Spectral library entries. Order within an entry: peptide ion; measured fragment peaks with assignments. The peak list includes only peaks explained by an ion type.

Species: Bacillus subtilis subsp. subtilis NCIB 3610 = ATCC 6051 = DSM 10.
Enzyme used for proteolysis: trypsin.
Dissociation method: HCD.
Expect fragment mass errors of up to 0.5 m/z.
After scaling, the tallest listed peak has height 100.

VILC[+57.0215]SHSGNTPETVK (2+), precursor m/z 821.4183
m/z 213.15 (100) b2
m/z 573.24 (65) b5 or y5
m/z 932.42 (49) y9
m/z 1069.48 (38) y10
m/z 715.44 (36) y13²⁺
m/z 347.23 (35) y3
m/z 246.23 (33) y2
m/z 1156.53 (30) y11
m/z 658.84 (27) y12²⁺
m/z 845.39 (24) y8
m/z 326.25 (24) b3
m/z 771.81 (20) y14²⁺
m/z 1070.43 (17) y10 isotope
m/z 535.43 (15) y10²⁺ or b10²⁺
m/z 674.40 (13) y6
m/z 933.34 (13) y9 isotope
m/z 578.92 (11) y11²⁺
m/z 797.30 (10) b7
m/z 812.41 (10) parent-H2O²⁺
m/z 914.48 (10) y9-H2O
m/z 968.45 (9) b9
Posterior probability: 99%